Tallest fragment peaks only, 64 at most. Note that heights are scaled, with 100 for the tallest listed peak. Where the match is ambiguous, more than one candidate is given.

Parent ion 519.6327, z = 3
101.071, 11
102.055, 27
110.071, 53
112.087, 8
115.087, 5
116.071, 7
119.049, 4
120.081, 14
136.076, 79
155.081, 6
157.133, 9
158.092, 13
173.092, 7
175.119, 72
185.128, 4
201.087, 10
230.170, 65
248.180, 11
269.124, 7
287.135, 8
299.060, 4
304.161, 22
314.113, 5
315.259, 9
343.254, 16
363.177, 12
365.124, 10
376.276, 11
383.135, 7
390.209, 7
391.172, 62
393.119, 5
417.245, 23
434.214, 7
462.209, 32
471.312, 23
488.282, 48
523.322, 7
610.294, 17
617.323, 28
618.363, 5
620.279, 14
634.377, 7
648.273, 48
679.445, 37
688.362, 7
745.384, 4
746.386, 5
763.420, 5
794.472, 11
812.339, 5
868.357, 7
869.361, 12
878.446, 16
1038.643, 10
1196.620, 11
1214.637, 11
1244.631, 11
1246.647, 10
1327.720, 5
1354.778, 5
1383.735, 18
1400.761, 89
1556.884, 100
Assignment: (tmt)-LQYEDK(tmt)FR 99%
Formula: C66[13C]8H115N15[15N]2O19 | Precursor mass error: -0.1 ppm | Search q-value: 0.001 | Protein match: Nucleotide exchange factor SIL1 (SIL1, Q9H173) | Observed mass: 1555.876 Da | Residues whose order the peaks leave open: K6-F7
Peaks accounted for:
101.071, 11 immonium Q
102.055, 27 immonium E
110.071, 53 unknown
112.087, 8 immonium R-NH3
115.087, 5 unknown
116.071, 7 unknown
119.049, 4 unknown
120.081, 14 immonium F
136.076, 79 immonium Y
155.081, 6 unknown
157.133, 9 unknown
158.092, 13 y1-NH3
173.092, 7 unknown
175.119, 72 y1
185.128, 4 unknown
201.087, 10 unknown
230.170, 65 intact tag
248.180, 11 unknown
269.124, 7 unknown
287.135, 8 unknown
299.060, 4 unknown
304.161, 22 unknown
314.113, 5 unknown
315.259, 9 a1
343.254, 16 b1
363.177, 12 unknown
365.124, 10 unknown
376.276, 11 unknown
383.135, 7 unknown
390.209, 7 unknown
391.172, 62 unknown
393.119, 5 unknown
417.245, 23 unknown
434.214, 7 unknown
462.209, 32 unknown
471.312, 23 b2
488.282, 48 unknown
523.322, 7 unknown
610.294, 17 unknown
617.323, 28 unknown
618.363, 5 unknown
620.279, 14 unknown
634.377, 7 b3
648.273, 48 unknown
679.445, 37 y3
688.362, 7 unknown
745.384, 4 unknown
746.386, 5 b4-NH3
763.420, 5 b4
794.472, 11 y4
812.339, 5 unknown
868.357, 7 unknown
869.361, 12 unknown
878.446, 16 b5
1038.643, 10 unknown
1196.620, 11 y7-H2O
1214.637, 11 y7
1244.631, 11 unknown
1246.647, 10 unknown
1327.720, 5 unknown
1354.778, 5 unknown
1383.735, 18 unknown
1400.761, 89 unknown
1556.884, 100 p

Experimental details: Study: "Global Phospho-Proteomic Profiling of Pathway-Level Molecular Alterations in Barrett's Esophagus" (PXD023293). The sample comes from Homo sapiens. Experimental condition: material: esophageal biopsy; multiplexed: Barrett's esophagus, paired adjacent normal and non-Barrett's control biopsies. Proteins were subjected to digestion with trypsin. The mass spectrometer used for acquisition was Q Exactive HF-X. Fragment m/z values are singly charged equivalents where a charge could be assigned, and as recorded otherwise.